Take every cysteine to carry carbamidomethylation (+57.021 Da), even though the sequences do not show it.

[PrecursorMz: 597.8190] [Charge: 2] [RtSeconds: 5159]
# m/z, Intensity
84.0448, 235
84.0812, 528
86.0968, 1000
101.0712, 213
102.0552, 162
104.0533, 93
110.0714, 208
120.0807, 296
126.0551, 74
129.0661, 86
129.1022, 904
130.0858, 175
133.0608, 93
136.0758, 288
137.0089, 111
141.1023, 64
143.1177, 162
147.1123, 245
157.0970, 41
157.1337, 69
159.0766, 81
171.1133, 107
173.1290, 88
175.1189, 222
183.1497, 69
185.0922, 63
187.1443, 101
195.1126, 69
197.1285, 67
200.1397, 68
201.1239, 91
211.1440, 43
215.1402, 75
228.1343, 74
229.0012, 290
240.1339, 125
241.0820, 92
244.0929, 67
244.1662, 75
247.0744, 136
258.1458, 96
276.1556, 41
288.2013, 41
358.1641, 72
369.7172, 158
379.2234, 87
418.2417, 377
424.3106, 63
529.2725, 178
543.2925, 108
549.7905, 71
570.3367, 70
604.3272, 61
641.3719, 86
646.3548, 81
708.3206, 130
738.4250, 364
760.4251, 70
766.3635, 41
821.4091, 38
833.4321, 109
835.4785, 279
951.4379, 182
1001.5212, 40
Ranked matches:
* MDLPPAGQPLR [99%]
Modifications: none
Monoisotopic mass: 1193.6227 Da
Explained intensity: 33%
Identified fragments: 84.0448 imm Q-17 | 86.0968 imm L/I | 101.0712 imm Q | 104.0533 imm M | 175.1189 y1 | 247.0744 b2 | 288.2013 y2 | 369.7172 y7^2+ | 418.2417 y8^2+ | 570.3367 y5 | 641.3719 y6 | 738.4250 y7 | 835.4785 y8

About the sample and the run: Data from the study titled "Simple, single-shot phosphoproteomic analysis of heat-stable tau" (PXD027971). Species listed for the study: Macaca mulatta and Rattus norvegicus. Sample details: material: dorsolateral prefrontal cortex; time: 28.6 years of age; age group: aged; extract: heat-stable fraction, total lysate (unenriched). Protease used: trypsin. Spectra were acquired on Q Exactive.